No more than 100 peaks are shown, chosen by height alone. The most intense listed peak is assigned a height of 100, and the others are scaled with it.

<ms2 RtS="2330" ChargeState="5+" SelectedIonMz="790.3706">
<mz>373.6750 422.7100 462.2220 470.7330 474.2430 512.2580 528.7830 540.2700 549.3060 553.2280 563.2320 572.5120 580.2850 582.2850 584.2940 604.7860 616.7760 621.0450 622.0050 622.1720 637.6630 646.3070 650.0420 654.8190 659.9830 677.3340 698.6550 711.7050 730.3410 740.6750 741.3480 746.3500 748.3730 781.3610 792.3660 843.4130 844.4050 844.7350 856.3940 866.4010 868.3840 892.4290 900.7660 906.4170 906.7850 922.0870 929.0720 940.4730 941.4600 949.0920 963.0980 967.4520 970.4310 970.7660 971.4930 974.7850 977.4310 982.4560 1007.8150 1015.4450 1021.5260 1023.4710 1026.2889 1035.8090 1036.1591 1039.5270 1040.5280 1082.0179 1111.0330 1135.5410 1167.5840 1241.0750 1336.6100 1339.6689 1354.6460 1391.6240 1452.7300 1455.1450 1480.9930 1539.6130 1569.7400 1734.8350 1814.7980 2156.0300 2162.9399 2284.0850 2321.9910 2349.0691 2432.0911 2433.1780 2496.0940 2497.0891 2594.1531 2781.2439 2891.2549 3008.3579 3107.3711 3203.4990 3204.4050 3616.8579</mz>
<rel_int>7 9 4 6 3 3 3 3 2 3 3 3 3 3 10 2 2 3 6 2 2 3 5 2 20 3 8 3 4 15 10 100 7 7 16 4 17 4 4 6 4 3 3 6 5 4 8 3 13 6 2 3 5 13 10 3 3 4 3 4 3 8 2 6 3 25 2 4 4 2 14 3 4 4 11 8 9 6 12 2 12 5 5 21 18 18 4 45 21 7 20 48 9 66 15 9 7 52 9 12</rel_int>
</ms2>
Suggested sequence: RPQYSNPPVQGEVM[Oxidation]EGADNQGAGEQGRPVRQNM[Oxidation]YR, probability 90%
PTMs: oxidation on M14 and oxidation on M33
Calculated mass: 3946.8187 Da
Precursor error: -0.5 ppm
Explained intensity: 59%
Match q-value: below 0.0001
Protein match: Y-box-binding protein 1 (YBX1, P67809)
Protein positions: 205-239
Organism: Homo sapiens
Fragment ions:
  373.68 b6^2+
  462.22 b8-NH3^2+
  470.73 b8^2+
  474.24 y11^3+
  540.27 y8^2+
  584.29 b10^2+
  677.33 b12^2+
  740.68 y20^3+
  746.35 b6
  843.41 b7
  856.39 b15-NH3^2+
  866.40 y6-NH3
  940.47 b8
  970.43 y26^3+
  970.77 y26^3+ isotope
  977.43 b18-H2O^2+
  1021.53 b9-H2O
  1035.81 y28^3+
  1039.53 b9
  1040.53 b9 isotope
  1082.02 y19^2+
  1167.58 b10
  1336.61 b12-NH3
  1452.73 b13
  1455.15 y26^2+
  1734.84 y15
  2156.03 y20-CH4SO
  2349.07 y21
  2432.09 y22-CH4SO
  2496.09 y22
  2497.09 y22 isotope
  2781.24 y25
  2891.25 y26-H2O
  3008.36 y27
  3203.50 b30-H2O

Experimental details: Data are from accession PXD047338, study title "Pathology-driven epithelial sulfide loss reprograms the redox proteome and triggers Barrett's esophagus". The sample analysed here came from Homo sapiens. Digested with trypsin. The experiment used timsTOF Pro 2 as its mass spectrometer.